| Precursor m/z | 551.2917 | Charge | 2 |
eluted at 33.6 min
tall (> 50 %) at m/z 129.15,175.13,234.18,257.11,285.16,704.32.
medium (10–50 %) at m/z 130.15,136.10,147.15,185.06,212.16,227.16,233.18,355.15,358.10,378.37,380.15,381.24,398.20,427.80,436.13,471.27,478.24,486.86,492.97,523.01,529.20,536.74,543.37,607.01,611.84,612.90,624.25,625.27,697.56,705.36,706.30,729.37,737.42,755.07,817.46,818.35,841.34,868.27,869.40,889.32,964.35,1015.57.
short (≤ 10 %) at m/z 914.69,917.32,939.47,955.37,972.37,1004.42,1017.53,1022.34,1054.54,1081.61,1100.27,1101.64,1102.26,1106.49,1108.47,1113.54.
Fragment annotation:
147.15 y1 +K
234.18 y2 +S
478.24 y4 +MI
704.32 y6 +PE
817.46 y7 +I
964.35 y8 +F
285.16 b2 +HF
398.20 b3 +I
624.25 b5 +PE
378.37 b6 2+ +M
868.27 b7 +I
955.37 b8 +S
129.15 y1-H2O
380.15 b3-H2O
737.42 b6-H2O
257.11 a2
705.36 y6 M+1
818.35 y7 M+1
869.40 b7 M+1
Candidate sequences:
#1 HFIPEMISK (prob. 0.99)
Mods: none
Molecular formula: C51H80N12O13S
Precursor error: -0.0 ppm
Share of listed intensity explained: 45%
Cleavages seen: 7 of 8
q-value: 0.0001
Measured neutral mass: 1100.569 Da
Order not shown by the fragments: P4-E5

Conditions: Sample from Xenopus laevis. Digest: trypsin. The instrument in this experiment was Orbitrap Fusion; ions were fragmented by HCD. The fragment scans are low resolution (about ±0.5 m/z).